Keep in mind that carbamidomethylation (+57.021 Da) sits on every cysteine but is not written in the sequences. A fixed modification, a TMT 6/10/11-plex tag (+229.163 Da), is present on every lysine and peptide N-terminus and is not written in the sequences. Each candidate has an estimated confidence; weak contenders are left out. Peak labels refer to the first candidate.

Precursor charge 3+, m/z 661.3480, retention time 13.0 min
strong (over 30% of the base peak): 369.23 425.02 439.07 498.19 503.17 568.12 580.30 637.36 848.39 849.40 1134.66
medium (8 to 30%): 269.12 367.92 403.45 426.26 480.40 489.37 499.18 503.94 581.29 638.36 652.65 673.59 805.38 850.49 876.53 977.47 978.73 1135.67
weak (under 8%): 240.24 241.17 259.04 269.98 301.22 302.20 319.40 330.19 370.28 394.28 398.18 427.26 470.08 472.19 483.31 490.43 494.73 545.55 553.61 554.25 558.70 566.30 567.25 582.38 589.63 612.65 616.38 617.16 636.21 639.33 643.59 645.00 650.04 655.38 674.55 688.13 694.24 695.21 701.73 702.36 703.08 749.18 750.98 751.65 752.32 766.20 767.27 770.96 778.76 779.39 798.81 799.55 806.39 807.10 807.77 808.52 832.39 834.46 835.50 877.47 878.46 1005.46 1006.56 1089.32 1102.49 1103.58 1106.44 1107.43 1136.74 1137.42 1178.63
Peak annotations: 301.22 b(1) | 367.92 b(6)^2 | 369.23 y(3) | 398.18 b(2) | 403.45 b(7)^2 | 425.02 y(9)^2 | 426.26 y(4) | 427.26 y(4)+i | 480.40 y(10)-18^2 | 489.37 y(10)^2 | 503.17 b(9)^2 | 566.30 b(4) | 568.12 b(10)^2 | 580.30 y(6) | 581.29 y(6)+i | 637.36 b(5) | 638.36 b(5)+i | 673.59 y(14)^2 | 805.38 b(7) | 848.39 y(9) | 849.40 y(9)+i | 876.53 b(8) | 877.47 b(8)+i | 977.47 y(10) | 1005.46 b(9) | 1006.56 b(9)+i | 1106.44 y(11) | 1134.66 b(10) | 1135.67 b(10)+i
Possible peptides:
1. APPAAPAAEEPGNPGGPPR, probability 0.99
Modifications: only the fixed ones; Molecular formula: C84[13C]4H137N24[15N]O27; Calculated mass: 1981.0220 Da; Mass error: +0.1 ppm; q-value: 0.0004; Observed mass: 1981.022 Da

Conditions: The sample was obtained from Homo sapiens. Recorded for this sample: material: cells (streptavidin-enriched proximity-labeled proteins); genotype: doxycycline-inducible AT1R-APEX overexpression; extract: biotin-streptavidin enrichment; method: TMT multiplexed labeling, Orbitrap. Proteolysis: trypsin. The fragmentation method was CID. Fragment masses are of low resolution, good to about 0.5 m/z.